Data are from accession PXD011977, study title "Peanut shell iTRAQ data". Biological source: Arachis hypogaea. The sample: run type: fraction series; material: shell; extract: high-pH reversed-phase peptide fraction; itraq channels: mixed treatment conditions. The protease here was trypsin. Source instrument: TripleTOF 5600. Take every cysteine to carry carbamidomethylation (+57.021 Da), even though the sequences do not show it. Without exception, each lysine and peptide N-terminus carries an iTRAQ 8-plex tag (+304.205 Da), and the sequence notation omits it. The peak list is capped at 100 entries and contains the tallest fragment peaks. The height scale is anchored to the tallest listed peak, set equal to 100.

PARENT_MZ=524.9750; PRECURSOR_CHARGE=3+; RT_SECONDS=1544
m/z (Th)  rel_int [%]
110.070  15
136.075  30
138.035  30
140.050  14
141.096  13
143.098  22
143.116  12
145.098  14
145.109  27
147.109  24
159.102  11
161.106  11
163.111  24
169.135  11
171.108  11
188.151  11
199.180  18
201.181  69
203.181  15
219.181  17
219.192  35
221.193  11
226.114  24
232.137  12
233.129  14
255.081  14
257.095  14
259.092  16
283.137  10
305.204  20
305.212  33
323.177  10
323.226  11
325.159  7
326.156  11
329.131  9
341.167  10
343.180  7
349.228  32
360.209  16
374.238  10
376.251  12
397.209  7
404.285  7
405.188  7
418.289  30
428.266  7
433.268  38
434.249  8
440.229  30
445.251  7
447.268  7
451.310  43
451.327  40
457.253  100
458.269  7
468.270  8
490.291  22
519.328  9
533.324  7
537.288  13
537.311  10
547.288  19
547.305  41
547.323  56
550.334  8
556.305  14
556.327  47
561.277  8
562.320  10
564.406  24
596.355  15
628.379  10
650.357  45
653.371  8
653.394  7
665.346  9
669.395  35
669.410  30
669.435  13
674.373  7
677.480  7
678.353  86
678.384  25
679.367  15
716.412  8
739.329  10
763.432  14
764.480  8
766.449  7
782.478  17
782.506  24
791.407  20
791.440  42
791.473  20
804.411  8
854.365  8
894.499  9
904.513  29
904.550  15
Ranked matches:
- QGGMILIVPQGR, very high, 99%
Modified residues: only the fixed ones
Share of listed intensity explained: 31%
Cleavages seen: 9 of 11
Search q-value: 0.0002
Measured neutral mass: 1571.903 Da
Order not fixed by the main ion series: P9-Q10, G11-R12
Matched peaks: 232.137 = y2, 283.137 = PQG internal, 305.212 = cleaved tag, 433.268 = b1, 440.229 = y4-NH3, 457.253 = y4, 490.291 = b2, 519.328 = a3, 547.305 = b3, 556.327 = y5, 562.320 = y11-NH3++, 650.357 = a4, 669.410 = y6, 678.353 = b4, 782.478 = y7, 791.440 = b5, 904.513 = b6